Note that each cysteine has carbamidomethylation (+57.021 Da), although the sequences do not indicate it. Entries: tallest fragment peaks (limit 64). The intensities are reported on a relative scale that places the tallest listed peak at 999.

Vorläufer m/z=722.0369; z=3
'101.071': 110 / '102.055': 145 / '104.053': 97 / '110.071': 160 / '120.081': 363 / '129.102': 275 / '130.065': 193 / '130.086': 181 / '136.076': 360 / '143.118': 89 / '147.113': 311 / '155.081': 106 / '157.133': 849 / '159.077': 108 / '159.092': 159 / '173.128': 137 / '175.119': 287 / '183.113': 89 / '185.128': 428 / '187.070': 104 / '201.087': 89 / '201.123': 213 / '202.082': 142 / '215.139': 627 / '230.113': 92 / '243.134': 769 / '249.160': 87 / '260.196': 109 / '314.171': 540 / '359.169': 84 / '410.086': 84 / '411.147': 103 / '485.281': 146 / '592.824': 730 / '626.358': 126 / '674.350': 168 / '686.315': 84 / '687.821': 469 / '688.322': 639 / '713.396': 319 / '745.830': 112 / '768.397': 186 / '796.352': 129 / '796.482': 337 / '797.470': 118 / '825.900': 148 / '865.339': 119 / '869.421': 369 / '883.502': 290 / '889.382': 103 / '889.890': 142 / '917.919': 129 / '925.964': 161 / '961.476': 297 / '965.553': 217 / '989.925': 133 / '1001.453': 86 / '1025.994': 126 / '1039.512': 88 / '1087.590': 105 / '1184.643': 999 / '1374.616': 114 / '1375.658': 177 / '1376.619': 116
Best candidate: IEALSDTSYPGFGISPRPEK, 99%
Mods: none; Chemical formula: C97H150N24O32; Precursor error: +1.9 ppm; Bond coverage: 13 of 19; Observed mass: 2163.089 Da
Identified fragments: 147.113: y1; 626.358: y5; 713.396: y6; 883.502: y8; 1087.590: y10; 1184.643: y11; 592.824: y11^2; 674.350: y12^2; 768.397: y14^2; 825.900: y15^2; 869.421: y16^2; 925.964: y17^2; 961.476: y18^2; 1025.994: y19^2; 243.134: b2; 314.171: b3; 129.102: y1-H2O; 130.086: y1-NH3; 215.139: a2; 155.081: internal PG; 157.133: internal AL-CO; 173.128: internal LS-CO; 183.113: internal LS-H2O; 185.128: internal AL; 201.087: internal EA; 201.123: internal LS; 359.169: internal PGFG; 102.055: imm E; 120.081: imm F; 136.076: imm Y

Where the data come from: The biological material was derived from Marchantia polymorpha. Recorded for this sample: run type: fraction series; material: thallus with rhizoids; pooled conditions: Tak-1, Tak-2, Mpfer-1, Mpmri-1; extract: strong cation exchange fractionation; fraction: SCX fraction 8. Digestion was done with trypsin. Fragmentation by HCD; spectra measured on Q Exactive Plus.